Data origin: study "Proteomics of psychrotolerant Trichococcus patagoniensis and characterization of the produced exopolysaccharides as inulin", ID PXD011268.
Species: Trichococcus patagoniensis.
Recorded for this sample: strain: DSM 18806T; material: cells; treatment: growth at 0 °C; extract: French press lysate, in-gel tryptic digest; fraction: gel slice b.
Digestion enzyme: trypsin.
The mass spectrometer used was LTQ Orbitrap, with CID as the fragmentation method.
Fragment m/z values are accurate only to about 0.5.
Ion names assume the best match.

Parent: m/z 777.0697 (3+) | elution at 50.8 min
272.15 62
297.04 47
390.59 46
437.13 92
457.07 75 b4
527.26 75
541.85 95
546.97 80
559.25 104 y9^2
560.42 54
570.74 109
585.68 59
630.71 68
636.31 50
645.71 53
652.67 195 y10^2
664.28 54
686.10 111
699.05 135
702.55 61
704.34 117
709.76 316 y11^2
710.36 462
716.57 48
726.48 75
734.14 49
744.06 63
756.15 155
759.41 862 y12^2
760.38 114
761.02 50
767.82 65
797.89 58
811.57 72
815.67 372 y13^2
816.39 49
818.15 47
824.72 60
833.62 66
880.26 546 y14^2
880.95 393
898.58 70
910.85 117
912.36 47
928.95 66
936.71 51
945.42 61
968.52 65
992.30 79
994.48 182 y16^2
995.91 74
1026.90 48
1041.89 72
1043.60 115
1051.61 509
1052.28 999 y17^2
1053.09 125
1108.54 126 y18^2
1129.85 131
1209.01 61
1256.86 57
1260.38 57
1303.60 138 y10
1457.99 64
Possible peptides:
1) LLDDLELVDWPESIKEMQR (secure, 99%)
Modified residues: none
Intensity explained: 44%
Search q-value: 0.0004
Taxon: Trichococcus patagoniensis
Neutral mass: 2328.187 Da
Residues whose order the peaks leave open: P11-R19